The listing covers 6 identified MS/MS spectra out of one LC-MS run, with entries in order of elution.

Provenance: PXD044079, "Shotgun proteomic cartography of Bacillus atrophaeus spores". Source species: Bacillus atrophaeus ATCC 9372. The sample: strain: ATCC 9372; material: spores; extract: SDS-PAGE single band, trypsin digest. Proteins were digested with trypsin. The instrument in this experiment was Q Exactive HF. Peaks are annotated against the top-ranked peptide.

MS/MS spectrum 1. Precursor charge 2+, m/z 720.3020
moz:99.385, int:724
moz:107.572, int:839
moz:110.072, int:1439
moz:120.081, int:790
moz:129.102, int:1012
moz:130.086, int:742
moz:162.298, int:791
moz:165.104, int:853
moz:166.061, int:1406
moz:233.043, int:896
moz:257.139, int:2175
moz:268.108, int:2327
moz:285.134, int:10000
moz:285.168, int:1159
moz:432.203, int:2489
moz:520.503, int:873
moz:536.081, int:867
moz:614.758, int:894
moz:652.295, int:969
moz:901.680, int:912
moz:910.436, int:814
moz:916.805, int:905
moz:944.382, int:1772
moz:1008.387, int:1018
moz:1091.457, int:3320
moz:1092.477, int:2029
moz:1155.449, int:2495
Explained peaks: 110.072 -> imm H, 120.081 -> imm F, 129.102 -> y1-H2O, 130.086 -> y1-NH3, 257.139 -> a2, 285.134 -> b2, 432.203 -> b3, 944.382 -> b7, 1008.387 -> y8, 1091.457 -> y9-CH4SO, 1155.449 -> y9
Matches:
  FHFYEGYSM[Oxidation]DK | strong
Molecular formula: C67H86N14O20S
Calculated monoisotopic mass: 1438.5864 Da
Precursor mass error: +2.1 ppm

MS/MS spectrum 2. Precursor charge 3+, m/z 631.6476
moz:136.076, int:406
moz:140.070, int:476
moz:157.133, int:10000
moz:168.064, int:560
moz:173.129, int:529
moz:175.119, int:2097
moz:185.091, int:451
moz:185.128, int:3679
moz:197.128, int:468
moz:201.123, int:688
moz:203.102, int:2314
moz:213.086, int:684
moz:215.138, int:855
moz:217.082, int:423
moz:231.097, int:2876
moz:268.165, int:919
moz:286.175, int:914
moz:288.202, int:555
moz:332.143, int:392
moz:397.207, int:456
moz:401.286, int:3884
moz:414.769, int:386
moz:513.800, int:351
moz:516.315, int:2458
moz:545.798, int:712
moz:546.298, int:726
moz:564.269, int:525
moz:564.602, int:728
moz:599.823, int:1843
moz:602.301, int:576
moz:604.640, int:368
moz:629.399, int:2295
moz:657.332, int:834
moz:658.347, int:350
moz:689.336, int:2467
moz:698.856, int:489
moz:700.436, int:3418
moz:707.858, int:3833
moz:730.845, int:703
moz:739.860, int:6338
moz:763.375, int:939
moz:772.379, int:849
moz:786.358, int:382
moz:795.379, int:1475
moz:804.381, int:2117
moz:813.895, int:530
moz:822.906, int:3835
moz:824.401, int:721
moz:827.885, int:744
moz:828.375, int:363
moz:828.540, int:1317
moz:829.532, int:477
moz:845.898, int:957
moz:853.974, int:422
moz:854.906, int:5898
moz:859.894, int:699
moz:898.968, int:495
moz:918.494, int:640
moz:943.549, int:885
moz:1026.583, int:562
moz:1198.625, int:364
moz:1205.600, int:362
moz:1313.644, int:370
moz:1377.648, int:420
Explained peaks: 157.133 -> a2, 175.119 -> y1, 185.128 -> b2, 197.128 -> internal LT-H2O, 203.102 -> internal TE-CO, 213.086 -> internal TE-H2O, 215.138 -> internal LT, 217.082 -> internal TD, 231.097 -> internal TE, 268.165 -> b3-H2O, 286.175 -> b3, 288.202 -> y2, 332.143 -> internal TET, 397.207 -> b4-H2O, 401.286 -> y3, 414.769 -> y7^2, 513.800 -> y9-CH4SO^2, 516.315 -> y4, 545.798 -> y9^2, 546.298 -> y9^2 iso1, 629.399 -> y5, 689.336 -> y12^2, 700.436 -> y6, 707.858 -> y13-CH4SO^2, 730.845 -> y13-H2O^2, 739.860 -> y13^2, 772.379 -> y14-CH4SO^2, 795.379 -> y14-H2O^2, 804.381 -> y14^2, 822.906 -> y15-CH4SO^2, 828.540 -> y7, 845.898 -> y15-H2O^2, 854.906 -> y15^2, 943.549 -> y8, 1205.600 -> y10, 1377.648 -> y12
Matches:
  ALTETDGDM[Oxidation]DKAIDLLR | very strong
Molecular formula: C78H133N21O31S
Calculated monoisotopic mass: 1891.9197 Da
Precursor mass error: +0.7 ppm

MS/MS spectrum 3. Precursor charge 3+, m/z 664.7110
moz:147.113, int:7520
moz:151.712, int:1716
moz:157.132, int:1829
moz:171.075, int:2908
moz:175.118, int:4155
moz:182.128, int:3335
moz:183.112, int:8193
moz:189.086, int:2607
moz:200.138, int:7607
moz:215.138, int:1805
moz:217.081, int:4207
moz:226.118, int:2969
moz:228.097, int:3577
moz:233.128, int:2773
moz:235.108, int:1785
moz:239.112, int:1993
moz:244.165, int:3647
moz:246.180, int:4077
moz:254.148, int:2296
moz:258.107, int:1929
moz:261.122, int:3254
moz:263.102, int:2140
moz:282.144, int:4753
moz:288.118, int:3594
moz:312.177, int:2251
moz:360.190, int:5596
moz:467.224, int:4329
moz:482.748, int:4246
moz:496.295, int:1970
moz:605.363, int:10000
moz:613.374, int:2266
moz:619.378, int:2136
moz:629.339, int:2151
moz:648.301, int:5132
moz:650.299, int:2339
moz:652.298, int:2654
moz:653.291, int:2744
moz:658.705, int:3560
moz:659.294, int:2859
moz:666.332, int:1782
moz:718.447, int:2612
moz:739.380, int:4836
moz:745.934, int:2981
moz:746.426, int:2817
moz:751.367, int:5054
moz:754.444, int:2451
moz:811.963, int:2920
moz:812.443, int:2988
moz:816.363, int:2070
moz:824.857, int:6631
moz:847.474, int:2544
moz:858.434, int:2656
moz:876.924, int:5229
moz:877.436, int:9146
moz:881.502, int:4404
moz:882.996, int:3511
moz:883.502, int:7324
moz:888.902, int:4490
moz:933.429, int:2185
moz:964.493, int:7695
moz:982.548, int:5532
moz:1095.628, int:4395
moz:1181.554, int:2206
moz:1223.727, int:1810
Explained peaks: 147.113 -> y1, 200.138 -> a2, 246.180 -> y2, 258.107 -> internal AAD, 282.144 -> b3-NH3, 360.190 -> internal PYV, 467.224 -> b5-H2O, 605.363 -> y5, 652.298 -> b7-H2O, 653.291 -> b7-NH3, 658.705 -> prec-H2O^3, 718.447 -> y6, 745.934 -> y13-NH3^2, 751.367 -> b8-H2O, 754.444 -> y13^2, 811.963 -> y14^2, 847.474 -> y15^2, 881.502 -> y7, 882.996 -> y16^2, 883.502 -> y16^2 iso1, 982.548 -> y8, 1095.628 -> y9, 1223.727 -> y10
Matches:
  QVAADQGVKLTYLPYVVK | very strong
Molecular formula: C93H150N22O26
Calculated monoisotopic mass: 1991.1092 Da
Precursor mass error: +1.0 ppm
Probably co-isolated: TDALLKELFPQNEALHR, charge 3, m/z 665.69; its peaks: 175.118 -> y1, 217.081 -> b2, 288.118 -> b3, 312.177 -> y2, 496.295 -> y4, 739.380 -> y6, 964.493 -> y8

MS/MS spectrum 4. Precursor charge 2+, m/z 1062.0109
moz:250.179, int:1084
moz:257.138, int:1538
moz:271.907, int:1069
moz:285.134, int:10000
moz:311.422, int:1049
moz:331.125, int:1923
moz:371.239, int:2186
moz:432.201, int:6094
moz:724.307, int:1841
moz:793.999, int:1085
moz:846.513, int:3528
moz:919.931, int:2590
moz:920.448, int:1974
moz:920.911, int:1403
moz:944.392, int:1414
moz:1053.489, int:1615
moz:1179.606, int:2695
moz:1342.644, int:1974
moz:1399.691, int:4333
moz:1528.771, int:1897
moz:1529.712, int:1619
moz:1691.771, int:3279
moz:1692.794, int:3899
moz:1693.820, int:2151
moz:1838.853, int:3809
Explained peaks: 257.138 -> a2, 285.134 -> b2, 371.239 -> y3, 432.201 -> b3, 724.307 -> b5, 846.513 -> y7, 919.931 -> y15^2, 944.392 -> b7, 1053.489 -> prec-NH3^2, 1179.606 -> y10, 1399.691 -> y12, 1528.771 -> y13, 1838.853 -> y15
Matches:
  FHFYEGYSMDKVTFPVR | strong
Molecular formula: C101H139N23O26S
Calculated monoisotopic mass: 2121.9982 Da
Precursor mass error: +4.2 ppm

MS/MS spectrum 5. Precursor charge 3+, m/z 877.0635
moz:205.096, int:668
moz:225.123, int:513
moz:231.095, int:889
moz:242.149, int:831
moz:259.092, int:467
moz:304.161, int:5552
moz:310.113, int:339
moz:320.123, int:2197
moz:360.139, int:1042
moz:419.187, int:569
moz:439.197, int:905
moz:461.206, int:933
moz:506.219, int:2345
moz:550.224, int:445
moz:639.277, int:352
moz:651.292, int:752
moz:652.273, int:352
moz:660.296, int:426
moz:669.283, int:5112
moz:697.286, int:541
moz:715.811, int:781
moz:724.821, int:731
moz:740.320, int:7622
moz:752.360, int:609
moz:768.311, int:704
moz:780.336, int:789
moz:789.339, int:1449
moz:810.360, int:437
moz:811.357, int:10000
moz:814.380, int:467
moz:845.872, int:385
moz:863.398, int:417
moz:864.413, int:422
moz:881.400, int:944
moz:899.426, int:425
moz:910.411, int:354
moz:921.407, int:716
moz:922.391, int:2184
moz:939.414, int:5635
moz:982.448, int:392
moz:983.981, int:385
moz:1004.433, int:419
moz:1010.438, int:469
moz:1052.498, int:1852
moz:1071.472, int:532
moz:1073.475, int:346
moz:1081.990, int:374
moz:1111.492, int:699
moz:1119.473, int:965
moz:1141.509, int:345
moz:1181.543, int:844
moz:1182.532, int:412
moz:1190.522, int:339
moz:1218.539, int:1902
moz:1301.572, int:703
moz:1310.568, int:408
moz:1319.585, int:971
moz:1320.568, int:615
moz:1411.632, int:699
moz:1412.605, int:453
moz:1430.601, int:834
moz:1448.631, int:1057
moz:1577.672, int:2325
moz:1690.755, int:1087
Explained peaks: 205.096 -> b2, 231.095 -> internal TE, 242.149 -> internal LQ, 259.092 -> internal EE, 304.161 -> y2, 310.113 -> internal GHD, 320.123 -> b3, 360.139 -> internal TEE, 419.187 -> y3, 461.206 -> y8-H2O^2, 506.219 -> y4, 550.224 -> b5-H2O, 651.292 -> b12-H2O^2, 660.296 -> b12^2, 669.283 -> y5, 697.286 -> b6, 715.811 -> b13-H2O^2, 724.821 -> b13^2, 740.320 -> y6, 780.336 -> b14-H2O^2, 789.339 -> b14^2, 810.360 -> b7, 811.357 -> y7, 910.411 -> y16^2, 921.407 -> y8-H2O, 922.391 -> y8-NH3, 939.414 -> y8, 1052.498 -> y9, 1073.475 -> y19-NH3^2, 1081.990 -> y19^2, 1119.473 -> b10, 1181.543 -> y10, 1218.539 -> b11, 1301.572 -> b12-H2O, 1319.585 -> b12, 1411.632 -> y12, 1448.631 -> b13, 1577.672 -> b14, 1690.755 -> b15
Matches:
  FGDFTEIGHDVTEELQAAYSDER | very strong
Molecular formula: C114H165N29O43
Calculated monoisotopic mass: 2628.1616 Da
Precursor mass error: +2.7 ppm

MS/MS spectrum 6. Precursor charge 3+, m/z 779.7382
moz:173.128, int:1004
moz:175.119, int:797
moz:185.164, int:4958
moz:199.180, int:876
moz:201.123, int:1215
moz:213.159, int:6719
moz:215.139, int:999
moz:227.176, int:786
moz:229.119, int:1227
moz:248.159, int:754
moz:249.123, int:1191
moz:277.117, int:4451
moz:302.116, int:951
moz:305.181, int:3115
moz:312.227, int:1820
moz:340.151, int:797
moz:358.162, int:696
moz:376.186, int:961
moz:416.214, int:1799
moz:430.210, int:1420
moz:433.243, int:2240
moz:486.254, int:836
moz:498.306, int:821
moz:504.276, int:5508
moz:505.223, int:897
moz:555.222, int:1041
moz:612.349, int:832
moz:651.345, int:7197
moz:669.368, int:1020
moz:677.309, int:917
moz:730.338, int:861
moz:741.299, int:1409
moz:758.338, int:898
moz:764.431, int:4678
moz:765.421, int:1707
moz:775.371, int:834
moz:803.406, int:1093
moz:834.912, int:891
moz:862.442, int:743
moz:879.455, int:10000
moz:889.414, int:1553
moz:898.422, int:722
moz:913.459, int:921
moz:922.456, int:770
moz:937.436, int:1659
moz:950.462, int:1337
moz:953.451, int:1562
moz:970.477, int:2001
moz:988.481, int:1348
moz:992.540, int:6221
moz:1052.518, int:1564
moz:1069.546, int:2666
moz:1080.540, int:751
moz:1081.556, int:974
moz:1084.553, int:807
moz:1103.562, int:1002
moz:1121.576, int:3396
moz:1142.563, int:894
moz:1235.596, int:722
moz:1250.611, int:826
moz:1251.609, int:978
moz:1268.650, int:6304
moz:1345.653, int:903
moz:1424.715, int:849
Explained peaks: 185.164 -> a2, 201.123 -> internal ID-CO, 213.159 -> b2, 229.119 -> internal ID, 248.159 -> y2, 249.123 -> internal FE-CO, 277.117 -> internal FE, 302.116 -> internal GPM[Oxidation], 305.181 -> y3, 312.227 -> b3, 340.151 -> internal EID-H2O, 358.162 -> internal EID, 376.186 -> internal VFE, 416.214 -> y4-NH3, 433.243 -> y4, 498.306 -> b4, 504.276 -> y5, 612.349 -> b5, 651.345 -> y6, 669.368 -> b6, 764.431 -> y7, 834.912 -> y15^2, 879.455 -> y8, 913.459 -> b8, 953.451 -> b9-NH3, 970.477 -> b9, 992.540 -> y9, 1052.518 -> b10-NH3, 1069.546 -> b10, 1103.562 -> y10-H2O, 1121.576 -> y10, 1251.609 -> y11-NH3, 1268.650 -> y11, 1345.653 -> b12
Matches:
  LVVWNGPM[Oxidation]GVFEIDLFAQGTK | very strong
Molecular formula: C109H165N25O30S
Calculated monoisotopic mass: 2336.1875 Da
Precursor mass error: +2.3 ppm